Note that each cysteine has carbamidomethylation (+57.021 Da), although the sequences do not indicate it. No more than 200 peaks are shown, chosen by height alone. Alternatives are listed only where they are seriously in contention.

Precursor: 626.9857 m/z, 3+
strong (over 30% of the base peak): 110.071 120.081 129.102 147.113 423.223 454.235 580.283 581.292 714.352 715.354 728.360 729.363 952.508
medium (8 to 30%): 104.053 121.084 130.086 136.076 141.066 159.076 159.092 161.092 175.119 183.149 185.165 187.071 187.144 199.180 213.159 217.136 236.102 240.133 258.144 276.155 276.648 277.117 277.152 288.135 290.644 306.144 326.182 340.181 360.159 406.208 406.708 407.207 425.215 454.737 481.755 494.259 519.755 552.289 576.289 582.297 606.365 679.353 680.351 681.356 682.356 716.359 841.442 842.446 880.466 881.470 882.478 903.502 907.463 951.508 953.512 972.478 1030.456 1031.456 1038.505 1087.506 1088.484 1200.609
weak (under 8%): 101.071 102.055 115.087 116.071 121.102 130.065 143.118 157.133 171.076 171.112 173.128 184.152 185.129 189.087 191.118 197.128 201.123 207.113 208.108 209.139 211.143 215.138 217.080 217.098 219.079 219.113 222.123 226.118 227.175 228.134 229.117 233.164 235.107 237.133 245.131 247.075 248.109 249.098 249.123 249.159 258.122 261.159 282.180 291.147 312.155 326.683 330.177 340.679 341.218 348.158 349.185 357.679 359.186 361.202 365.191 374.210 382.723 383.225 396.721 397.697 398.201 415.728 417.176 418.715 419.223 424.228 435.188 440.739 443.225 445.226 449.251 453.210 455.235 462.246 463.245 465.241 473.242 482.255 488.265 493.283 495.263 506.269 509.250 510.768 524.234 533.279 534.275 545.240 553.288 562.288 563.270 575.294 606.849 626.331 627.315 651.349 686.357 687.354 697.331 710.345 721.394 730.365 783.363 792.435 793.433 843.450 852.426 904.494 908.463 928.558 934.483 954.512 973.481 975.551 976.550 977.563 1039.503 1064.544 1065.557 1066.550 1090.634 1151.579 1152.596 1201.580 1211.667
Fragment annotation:
mz,ion
147.113,y1 +K
276.155,y2 +E
423.223,y3 +F
494.259,y4 +A
581.292,y5 +S
728.360,y6 +F
841.442,y7 +L
972.478,y8 +M
1087.506,y9 +D
187.071,b2 +AD
443.225,b4 +KQ
580.283,b5 +H
290.644,b5²⁺
679.353,b6 +V
340.181,b6²⁺
792.435,b7 +L
396.721,b7²⁺
907.463,b8 +D
454.235,b8²⁺
1038.505,b9 +M
519.755,b9²⁺
1151.579,b10 +L
129.102,y1-H2O
130.086,y1-NH3
258.144,y2-H2O
710.345,y6-H2O
425.215,b4-H2O
445.226,b8-H2O²⁺
159.076,a2
552.289,a5
185.165,int. VL-CO
191.118,int. AF-CO
201.123,int. LD-CO
207.113,int. FS-CO
209.139,int. HV-CO
213.159,int. VL
217.098,int. FS-H2O
217.136,int. ML-CO
219.079,int. DM-CO
219.113,int. AF
229.117,int. LD
233.164,int. LF-CO
235.107,int. FS
237.133,int. HV
245.131,int. ML
247.075,int. DM
249.123,int. FE-CO
261.159,int. LF
277.117,int. FE
288.135,int. FSA-H2O
306.144,int. FSA
360.159,int. LDM
365.191,int. QHV
435.188,int. SAFE
453.210,int. FSAF
465.241,int. HVLD
473.242,int. LDML
101.071,immonium Q
102.055,immonium E
104.053,immonium M
110.071,immonium H
120.081,immonium F
121.084,immonium F M+1
291.147,b5²⁺ M+1
340.679,b6²⁺ M+1
424.228,y3 M+1
454.737,b8²⁺ M+1
455.235,b8²⁺ M+2
495.263,y4 M+1
553.288,a5 M+1
582.297,y5 M+1
729.363,y6 M+1
730.365,y6 M+2
793.433,b7 M+1
842.446,y7 M+1
843.450,y7 M+2
908.463,b8 M+1
973.481,y8 M+1
1039.503,b9 M+1
Best hit: ADKQHVLDMLFSAFEK 99%
Modified residues: none; Formula: C85H131N21O25S; Precursor mass error: +0.4 ppm; Intensity explained: 54%; Bonds covered: 13 of 15; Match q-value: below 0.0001; Neutral mass: 1877.935 Da; Order not shown by the fragments: A1-D2, K3-Q4

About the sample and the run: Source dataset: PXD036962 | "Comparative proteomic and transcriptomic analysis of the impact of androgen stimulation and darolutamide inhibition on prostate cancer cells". Species of origin: Homo sapiens. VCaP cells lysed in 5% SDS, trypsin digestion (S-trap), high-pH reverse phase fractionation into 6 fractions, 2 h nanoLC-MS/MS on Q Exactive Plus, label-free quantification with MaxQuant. Proteins were subjected to digestion with trypsin. Mass spectrometer Q Exactive Plus, fragmentation HCD.